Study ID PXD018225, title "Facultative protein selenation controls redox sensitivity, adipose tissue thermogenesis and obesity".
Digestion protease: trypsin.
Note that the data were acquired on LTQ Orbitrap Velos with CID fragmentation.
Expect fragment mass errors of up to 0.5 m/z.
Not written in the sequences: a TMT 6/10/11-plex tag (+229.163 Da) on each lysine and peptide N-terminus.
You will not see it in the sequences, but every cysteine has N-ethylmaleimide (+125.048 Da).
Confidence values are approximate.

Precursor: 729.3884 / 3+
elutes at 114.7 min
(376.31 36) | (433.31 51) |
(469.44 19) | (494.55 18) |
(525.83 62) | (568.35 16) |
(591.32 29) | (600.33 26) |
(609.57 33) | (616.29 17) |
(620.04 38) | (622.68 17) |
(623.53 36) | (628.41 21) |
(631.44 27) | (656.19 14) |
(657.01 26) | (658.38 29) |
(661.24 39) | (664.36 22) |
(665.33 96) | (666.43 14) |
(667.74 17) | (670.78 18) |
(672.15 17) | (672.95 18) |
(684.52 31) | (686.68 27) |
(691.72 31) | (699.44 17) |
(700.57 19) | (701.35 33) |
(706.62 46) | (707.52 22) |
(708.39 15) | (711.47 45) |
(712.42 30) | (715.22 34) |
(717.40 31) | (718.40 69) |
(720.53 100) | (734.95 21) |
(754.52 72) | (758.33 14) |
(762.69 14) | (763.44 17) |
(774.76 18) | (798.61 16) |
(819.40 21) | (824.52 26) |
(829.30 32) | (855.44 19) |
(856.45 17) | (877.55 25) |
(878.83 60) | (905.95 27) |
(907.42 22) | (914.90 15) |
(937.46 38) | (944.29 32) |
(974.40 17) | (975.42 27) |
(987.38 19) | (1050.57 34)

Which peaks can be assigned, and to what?
376.31 -> y1+ | 433.31 -> y2+ | 661.24 -> y3+ | 718.40 -> y4+ | 819.40 -> y5+ | 628.41 -> b3+ | 824.52 -> b5+ | 937.46 -> b6+ | 1050.57 -> b7+ | 525.83 -> b7++ | 591.32 -> b8++ | 620.04 -> b9++ | 684.52 -> b10++ | 734.95 -> b11++ | 763.44 -> b12++ | 877.55 -> b13++ | 905.95 -> b14++ | 754.52 -> b12-H2O++ | 600.33 -> a3+

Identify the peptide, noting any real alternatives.
  CGIPVIIMGETGCGK, probability 99%

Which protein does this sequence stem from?
E3 ubiquitin-protein ligase RNF213 (Rnf213, E9Q555), residues 2373 to 2387.

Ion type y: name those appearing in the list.
y1, y2, y3, y4 and y5.

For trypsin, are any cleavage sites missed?
None.

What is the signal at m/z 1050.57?
m/z 1050.57 represents b7+, namely the first 7 residues (CGIPVII), charge 1+.